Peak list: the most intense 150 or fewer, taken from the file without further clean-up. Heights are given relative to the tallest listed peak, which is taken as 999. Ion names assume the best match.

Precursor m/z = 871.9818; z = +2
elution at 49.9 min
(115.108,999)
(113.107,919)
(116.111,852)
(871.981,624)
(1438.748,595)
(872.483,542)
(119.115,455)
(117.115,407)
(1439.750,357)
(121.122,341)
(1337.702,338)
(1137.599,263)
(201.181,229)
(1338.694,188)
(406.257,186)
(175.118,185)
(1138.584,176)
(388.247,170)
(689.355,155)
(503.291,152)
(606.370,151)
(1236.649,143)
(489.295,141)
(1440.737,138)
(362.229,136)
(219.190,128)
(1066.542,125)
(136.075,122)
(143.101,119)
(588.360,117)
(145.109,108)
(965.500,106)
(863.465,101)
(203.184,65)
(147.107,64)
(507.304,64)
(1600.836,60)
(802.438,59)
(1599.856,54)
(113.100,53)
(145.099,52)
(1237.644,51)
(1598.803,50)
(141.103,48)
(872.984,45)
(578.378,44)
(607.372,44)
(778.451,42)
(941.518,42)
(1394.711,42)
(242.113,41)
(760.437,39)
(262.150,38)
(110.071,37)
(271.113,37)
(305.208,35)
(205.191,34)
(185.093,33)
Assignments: 113.107 (reporter ion), 115.108 (reporter ion), 116.111 (reporter ion), 117.115 (reporter ion), 119.115 (reporter ion), 121.122 (reporter ion), 136.075 (Y immonium), 175.118 (y1), 262.150 (y2), 406.257 (b1), 489.295 (b2-18), 503.291 (y4), 507.304 (b2), 578.378 (a3), 588.360 (b3-18), 606.370 (b3), 607.372 (b3 M+1), 689.355 (y6), 760.437 (b5-18), 778.451 (b5), 802.438 (y7), 863.465 (precursor-17^2+), 871.981 (precursor^2+), 872.483 (precursor^2+ M+1), 872.984 (precursor^2+ M+2), 941.518 (b6), 965.500 (y8), 1066.542 (y9), 1137.599 (y10), 1236.649 (y11), 1237.644 (y11 M+1), 1337.702 (y12)
Potential peptides:
* [iTRAQ8plex]-TTVATYLGELQSR: 99%
Chemical formula: C69[13C]7H127N20[15N]O25
Mass error: -1.5 ppm
Bonds covered: 10 of 12
Protein's organism: Ctenopharyngodon idella

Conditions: The proteins underwent trypsin digestion. The mass spectrometer used for acquisition was Q Exactive.